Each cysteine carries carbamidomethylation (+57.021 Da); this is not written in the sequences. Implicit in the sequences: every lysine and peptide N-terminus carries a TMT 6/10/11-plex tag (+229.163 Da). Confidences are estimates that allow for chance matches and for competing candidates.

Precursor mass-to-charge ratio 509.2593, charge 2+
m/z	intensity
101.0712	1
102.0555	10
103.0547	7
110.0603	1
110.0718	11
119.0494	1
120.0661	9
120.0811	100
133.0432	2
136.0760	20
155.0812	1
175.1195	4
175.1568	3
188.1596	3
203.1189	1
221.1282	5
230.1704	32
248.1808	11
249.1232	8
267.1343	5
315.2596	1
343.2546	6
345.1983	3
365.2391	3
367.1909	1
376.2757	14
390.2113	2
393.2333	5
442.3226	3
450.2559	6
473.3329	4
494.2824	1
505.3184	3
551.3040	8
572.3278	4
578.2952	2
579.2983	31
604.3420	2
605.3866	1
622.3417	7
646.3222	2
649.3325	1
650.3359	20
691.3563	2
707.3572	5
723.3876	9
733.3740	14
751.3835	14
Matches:
* YGEATFT - confident
Calculated monoisotopic mass: 1016.5018 Da | Mass error: +2.2 ppm | Explained intensity: 73% | Bond coverage: 6 of 6 | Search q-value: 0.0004 | From protein: Alpha-2-macroglobulin (A2M, A0ABI7YCN6) | Peptide ends: one end was not made by the enzyme | Order not fixed by the main ion series: none
What each peak is: {"120.0661": "y1", "267.1343": "y2", "393.2333": "b1", "450.2559": "b2", "579.2983": "b3", "650.3359": "b4", "751.3835": "b5", "102.0555": "y1-H2O", "249.1232": "y2-H2O", "733.3740": "b5-H2O", "365.2391": "a1", "551.3040": "a3", "622.3417": "a4", "723.3876": "a5", "120.0811": "imm F", "136.0760": "imm Y", "230.1704": "whole tag"}

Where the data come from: The sample analysed here came from Felis catus. Experimental condition: material: serum. The proteins underwent trypsin digestion. Instrument for these spectra: Q Exactive.